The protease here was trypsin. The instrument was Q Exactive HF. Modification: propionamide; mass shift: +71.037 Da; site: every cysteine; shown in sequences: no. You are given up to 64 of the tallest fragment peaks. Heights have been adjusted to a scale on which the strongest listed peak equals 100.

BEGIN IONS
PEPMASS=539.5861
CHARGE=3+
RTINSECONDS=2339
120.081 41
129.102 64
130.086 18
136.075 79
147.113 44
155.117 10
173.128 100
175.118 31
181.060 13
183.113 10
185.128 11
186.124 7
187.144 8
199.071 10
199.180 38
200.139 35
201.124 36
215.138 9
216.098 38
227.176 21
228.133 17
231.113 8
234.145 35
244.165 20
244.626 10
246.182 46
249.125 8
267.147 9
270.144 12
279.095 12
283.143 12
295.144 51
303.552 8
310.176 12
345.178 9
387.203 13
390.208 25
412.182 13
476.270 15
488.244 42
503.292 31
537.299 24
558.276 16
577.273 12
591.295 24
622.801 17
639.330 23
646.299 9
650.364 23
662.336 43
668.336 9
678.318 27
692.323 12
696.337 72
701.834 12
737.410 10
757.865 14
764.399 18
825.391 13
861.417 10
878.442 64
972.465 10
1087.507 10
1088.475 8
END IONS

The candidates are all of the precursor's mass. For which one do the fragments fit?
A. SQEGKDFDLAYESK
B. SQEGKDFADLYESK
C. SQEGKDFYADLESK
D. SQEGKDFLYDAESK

The answer is C, SQEGKDFYADLESK. Ion types: b and y; matched: 6 for A, 7 for B, 9 for C and 6 for D.

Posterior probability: 99%
Fragment matches: 120.08 imm F | 129.10 y1-H2O+ | 130.09 y1-NH3+ | 136.08 imm Y | 147.11 y1+ | 199.07 b2-NH3+ | 216.10 b2+ | 234.15 y2+ | 345.18 y3-H2O+ | 476.27 y4+ | 591.30 y5+ | 662.34 y6+ | 692.32 y12-H2O++ | 825.39 y7+ | 972.47 y8+ | 1087.51 y9+